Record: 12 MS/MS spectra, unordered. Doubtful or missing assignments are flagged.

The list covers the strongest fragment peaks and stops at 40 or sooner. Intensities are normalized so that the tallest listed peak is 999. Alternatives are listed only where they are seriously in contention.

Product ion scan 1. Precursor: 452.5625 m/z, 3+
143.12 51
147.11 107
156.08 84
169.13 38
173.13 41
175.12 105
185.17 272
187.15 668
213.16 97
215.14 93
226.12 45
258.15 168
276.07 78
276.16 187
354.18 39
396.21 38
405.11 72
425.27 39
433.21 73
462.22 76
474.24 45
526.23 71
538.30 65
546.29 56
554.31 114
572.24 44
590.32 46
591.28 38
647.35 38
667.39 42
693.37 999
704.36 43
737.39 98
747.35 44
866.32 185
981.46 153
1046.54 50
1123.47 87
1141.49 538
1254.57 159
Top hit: SHRSPSGMRQGR
P(correct): 25%
Other contenders: PQNE[+57.0215]YIELHR - 20%; [+57.0215]-PQNEYIELHR - 10%; another sequence or form - 45%
Marked peaks (first sequence): 175.12 is y1 | 647.35 is y5 | 704.36 is y6 | 396.21 is y7^2 | 591.28 is b11^2

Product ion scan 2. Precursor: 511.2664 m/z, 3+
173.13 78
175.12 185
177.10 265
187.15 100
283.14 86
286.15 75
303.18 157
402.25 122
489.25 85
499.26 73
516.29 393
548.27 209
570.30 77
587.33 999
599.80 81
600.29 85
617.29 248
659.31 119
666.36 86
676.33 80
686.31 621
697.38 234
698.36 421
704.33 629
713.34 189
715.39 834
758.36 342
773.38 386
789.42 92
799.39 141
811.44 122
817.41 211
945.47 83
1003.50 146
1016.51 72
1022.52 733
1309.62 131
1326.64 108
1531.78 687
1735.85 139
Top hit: [+57.0215]-NKSTESLQANVQR
P(correct): 45%
Other contenders: NK[+57.0215]STESLQANVQR - 30%; another sequence or form - 25%
Marked peaks (first sequence): 175.12 is y1 | 303.18 is y2 | 402.25 is y3 | 516.29 is y4 | 587.33 is y5 | 715.39 is y6 | 617.29 is b5 | 704.33 is b6 | 817.41 is b7 | 945.47 is b8 | 1016.51 is b9 | 286.15 is y2-NH3 | 499.26 is y4-NH3 | 570.30 is y5-NH3 | 698.36 is y6-NH3 | 811.44 is y7-NH3 | 283.14 is b2-NH3 | 686.31 is b6-H2O | 799.39 is b7-H2O | 676.33 is a6 | 789.42 is a7

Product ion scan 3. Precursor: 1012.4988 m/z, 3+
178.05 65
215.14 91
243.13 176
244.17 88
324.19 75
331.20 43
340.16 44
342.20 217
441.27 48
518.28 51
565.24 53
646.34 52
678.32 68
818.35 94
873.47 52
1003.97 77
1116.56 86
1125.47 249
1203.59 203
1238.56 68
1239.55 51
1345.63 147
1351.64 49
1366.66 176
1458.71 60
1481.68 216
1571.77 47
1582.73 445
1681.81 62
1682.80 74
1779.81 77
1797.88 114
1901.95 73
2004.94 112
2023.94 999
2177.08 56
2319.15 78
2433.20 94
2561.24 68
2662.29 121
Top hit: MLQTQNAAFQPNQYQMLAGPGGYPPRR as its M+1 isotope
P(correct): 55%
Other contenders: another sequence or form - 45%
Marked peaks: 1901.95 is y17 | 2177.08 is y19 | 2319.15 is y21 | 2433.20 is y22 | 2561.24 is y23 | 2662.29 is y24

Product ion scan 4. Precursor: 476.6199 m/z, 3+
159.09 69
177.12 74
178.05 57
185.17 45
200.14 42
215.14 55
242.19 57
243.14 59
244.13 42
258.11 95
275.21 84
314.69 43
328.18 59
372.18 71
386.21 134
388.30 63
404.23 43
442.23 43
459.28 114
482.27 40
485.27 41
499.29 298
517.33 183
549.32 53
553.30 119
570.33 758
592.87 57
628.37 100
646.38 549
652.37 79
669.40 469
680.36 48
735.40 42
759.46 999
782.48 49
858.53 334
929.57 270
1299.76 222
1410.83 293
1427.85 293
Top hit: KN[+0.9840]AAIAVLEELKK
P(correct): 99%
Other contenders: none
Precursor error: -1.2 ppm
Marked peaks: 275.21 is y2 | 388.30 is y3 | 517.33 is y4 | 646.38 is y5 | 759.46 is y6 | 858.53 is y7 | 929.57 is y8 | 592.87 is y11^2 | 1299.76 is y12 | 244.13 is b2 | 386.21 is b4 | 499.29 is b5 | 570.33 is b6 | 669.40 is b7 | 782.48 is b8 | 628.37 is y5-H2O | 314.69 is y5-H2O^2 | 482.27 is b5-NH3 | 553.30 is b6-NH3 | 652.37 is b7-NH3 | 1427.85 is prec | 215.14 is int. LE-CO | 242.19 is int. LK | 243.14 is int. LE | 258.11 is int. N[+0.9840]AA | 372.18 is int. LEE | 485.27 is int. LEEL

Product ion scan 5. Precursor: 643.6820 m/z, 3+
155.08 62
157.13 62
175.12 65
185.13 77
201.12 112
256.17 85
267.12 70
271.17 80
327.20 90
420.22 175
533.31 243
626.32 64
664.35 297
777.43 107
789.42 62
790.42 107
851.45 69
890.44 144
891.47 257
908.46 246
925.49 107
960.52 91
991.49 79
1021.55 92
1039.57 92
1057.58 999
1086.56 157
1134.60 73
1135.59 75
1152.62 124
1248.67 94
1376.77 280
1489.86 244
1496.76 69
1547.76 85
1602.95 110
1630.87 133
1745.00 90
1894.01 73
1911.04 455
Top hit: none found

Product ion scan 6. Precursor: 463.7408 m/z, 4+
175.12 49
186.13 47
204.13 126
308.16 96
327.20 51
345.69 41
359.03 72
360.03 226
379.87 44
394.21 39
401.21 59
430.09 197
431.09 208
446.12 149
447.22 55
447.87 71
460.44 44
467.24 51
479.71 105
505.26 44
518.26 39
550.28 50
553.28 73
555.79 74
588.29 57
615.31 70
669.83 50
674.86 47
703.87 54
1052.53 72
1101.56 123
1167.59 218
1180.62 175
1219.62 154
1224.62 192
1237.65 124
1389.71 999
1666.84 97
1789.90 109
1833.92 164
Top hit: K[+57.0215]KAEGGGGGGRPGAPAAGDGK
P(correct): 15%
Other contenders: [+57.0215]-KKAEGGGGGGRPGAPAAGDGK - 10%; KK[+57.0215]AEGGGGGGRPGAPAAGDGK - 5%; another sequence or form - 70%
Marked peaks (first sequence): 204.13 is y2 | 447.22 is y5 | 518.26 is y6 | 615.31 is y7 | 308.16 is y7^2 | 555.79 is y13^2 | 1167.59 is y14 | 1224.62 is y15 | 669.83 is y17^2 | 1666.84 is y20 | 1237.65 is b14 | 550.28 is b19^3 | 186.13 is y2-H2O | 394.21 is int. PGAPA

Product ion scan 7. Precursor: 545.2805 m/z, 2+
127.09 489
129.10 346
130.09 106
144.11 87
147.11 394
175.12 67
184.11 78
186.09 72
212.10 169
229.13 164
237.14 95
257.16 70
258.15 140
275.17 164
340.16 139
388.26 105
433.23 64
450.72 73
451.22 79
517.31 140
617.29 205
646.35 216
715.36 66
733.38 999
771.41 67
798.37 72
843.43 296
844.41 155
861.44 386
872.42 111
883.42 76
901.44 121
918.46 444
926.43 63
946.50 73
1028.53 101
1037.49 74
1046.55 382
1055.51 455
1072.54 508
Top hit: [+43.0058]-KGQSEEIQK
P(correct): 60%
Other contenders: K[+43.0058]GQSEEIQK - 30%
Marked peaks (first sequence): 147.11 is y1 | 275.17 is y2 | 388.26 is y3 | 517.31 is y4 | 646.35 is y5 | 733.38 is y6 | 861.44 is y7 | 918.46 is y8 | 229.13 is b2 | 129.10 is y1-H2O | 130.09 is y1-NH3 | 257.16 is y2-H2O | 258.15 is y2-NH3 | 715.36 is y6-H2O | 843.43 is y7-H2O | 844.41 is y7-NH3 | 901.44 is y8-NH3 | 450.72 is y8-H2O^2 | 451.22 is y8-NH3^2 | 212.10 is b2-NH3 | 340.16 is b3-NH3 | 798.37 is b7-NH3 | 926.43 is b8-NH3 | 144.11 is a1 | 186.09 is int. GQ

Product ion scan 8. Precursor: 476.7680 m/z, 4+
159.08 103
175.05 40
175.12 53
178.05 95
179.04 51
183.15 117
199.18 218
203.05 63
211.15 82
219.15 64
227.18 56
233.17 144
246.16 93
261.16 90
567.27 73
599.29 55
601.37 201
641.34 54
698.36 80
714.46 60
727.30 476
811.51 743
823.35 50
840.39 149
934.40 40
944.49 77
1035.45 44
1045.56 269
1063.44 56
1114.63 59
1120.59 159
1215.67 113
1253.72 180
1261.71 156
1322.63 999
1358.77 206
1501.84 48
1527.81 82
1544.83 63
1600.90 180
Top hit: IFVGTK[+43.0058]GIPHLVTHDAR
P(correct): 85%
Other contenders: another sequence or form - 15%
Precursor error: +0.0 ppm
Marked peaks: 175.12 is y1 | 246.16 is y2 | 599.29 is y5 | 698.36 is y6 | 1045.56 is y9 | 1215.67 is y11 | 1544.83 is y14 | 261.16 is b2 | 1527.81 is y14-NH3 | 233.17 is a2

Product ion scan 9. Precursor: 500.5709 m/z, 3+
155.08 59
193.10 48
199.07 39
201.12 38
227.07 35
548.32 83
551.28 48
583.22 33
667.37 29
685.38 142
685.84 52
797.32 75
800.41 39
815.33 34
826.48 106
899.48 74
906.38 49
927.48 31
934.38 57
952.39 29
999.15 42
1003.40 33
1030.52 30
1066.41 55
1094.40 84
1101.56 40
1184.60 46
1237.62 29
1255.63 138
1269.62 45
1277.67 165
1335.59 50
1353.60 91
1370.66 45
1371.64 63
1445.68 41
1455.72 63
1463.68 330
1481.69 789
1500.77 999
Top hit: Q[+0.9840]DGPQQQTGGRGGGR
P(correct): 40%
Other contenders: QDGPQQQTGGRGGGR as its M+1 isotope - 10%; another sequence or form - 50%
Marked peaks (first sequence): 1101.56 is y11 | 551.28 is y11^2 | 1255.63 is y13 | 1370.66 is y14 | 685.84 is y14^2 | 1237.62 is y13-H2O | 227.07 is b2-H2O

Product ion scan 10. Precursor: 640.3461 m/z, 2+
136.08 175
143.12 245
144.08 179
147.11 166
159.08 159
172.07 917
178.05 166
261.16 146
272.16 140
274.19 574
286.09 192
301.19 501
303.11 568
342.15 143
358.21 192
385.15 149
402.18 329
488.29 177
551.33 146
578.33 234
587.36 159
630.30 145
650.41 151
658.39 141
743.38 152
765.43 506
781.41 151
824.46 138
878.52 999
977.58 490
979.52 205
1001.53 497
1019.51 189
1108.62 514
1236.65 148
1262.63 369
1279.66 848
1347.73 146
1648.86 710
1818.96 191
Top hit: [+43.0058]-QMVIDVLHPGK
P(correct): 85%
Other contenders: another sequence or form - 15%
Precursor error: +1.7 ppm
Marked peaks: 147.11 is y1 | 301.19 is y3 | 551.33 is y5 | 650.41 is y6 | 765.43 is y7 | 878.52 is y8 | 977.58 is y9 | 1108.62 is y10 | 172.07 is b1 | 303.11 is b2 | 402.18 is b3 | 630.30 is b5 | 979.52 is b8 | 286.09 is b2-NH3 | 144.08 is a1

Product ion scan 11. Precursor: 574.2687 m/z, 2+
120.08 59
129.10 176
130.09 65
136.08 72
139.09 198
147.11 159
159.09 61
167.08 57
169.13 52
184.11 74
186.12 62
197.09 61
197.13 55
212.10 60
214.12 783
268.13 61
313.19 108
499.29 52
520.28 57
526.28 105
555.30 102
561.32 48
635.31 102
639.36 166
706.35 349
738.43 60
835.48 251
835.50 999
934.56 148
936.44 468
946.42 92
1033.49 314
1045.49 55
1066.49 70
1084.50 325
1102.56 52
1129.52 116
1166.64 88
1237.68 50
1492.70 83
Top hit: [+57.0215]-GPTEADELMK
P(correct): 80%
Other contenders: another sequence or form - 20%
Marked peaks: 147.11 is y1 | 520.28 is y4 | 635.31 is y5 | 706.35 is y6 | 936.44 is y8 | 1033.49 is y9 | 212.10 is b2 | 129.10 is y1-H2O | 130.09 is y1-NH3 | 184.11 is a2

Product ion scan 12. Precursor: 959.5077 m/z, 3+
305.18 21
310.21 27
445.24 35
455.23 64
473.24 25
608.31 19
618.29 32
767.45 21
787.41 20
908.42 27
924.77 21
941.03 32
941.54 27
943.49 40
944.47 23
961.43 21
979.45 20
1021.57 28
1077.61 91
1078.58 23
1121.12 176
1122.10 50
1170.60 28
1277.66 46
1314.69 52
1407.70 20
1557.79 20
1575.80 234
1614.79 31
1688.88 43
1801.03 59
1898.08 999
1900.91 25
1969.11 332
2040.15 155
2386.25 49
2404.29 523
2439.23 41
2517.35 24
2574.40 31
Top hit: GSGTGIYSNAAPPPVTYQGNLYR[+14.0157]PLLR
P(correct): 30%
Other contenders: another sequence or form - 70%
Marked peaks: 1801.03 is y15 | 1898.08 is y16 | 1969.11 is y17 | 2040.15 is y18 | 1077.61 is y19^2 | 1121.12 is y20^2 | 2404.29 is y21 | 2517.35 is y22 | 2574.40 is y23 | 473.24 is b6 | 908.42 is b10 | 979.45 is b11 | 941.03 is y16-NH3^2 | 455.23 is b6-H2O | 618.29 is b7-H2O | 445.24 is a6

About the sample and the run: Sample source (organism): Homo sapiens. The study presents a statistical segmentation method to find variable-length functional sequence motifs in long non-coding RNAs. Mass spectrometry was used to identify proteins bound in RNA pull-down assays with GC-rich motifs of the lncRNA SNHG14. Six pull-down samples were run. Digestion protease: trypsin. The peptides were measured on Orbitrap Exploris 480. The peak lists were processed by MaxQuant, which moves fragments of known charge to their 1+ m/z.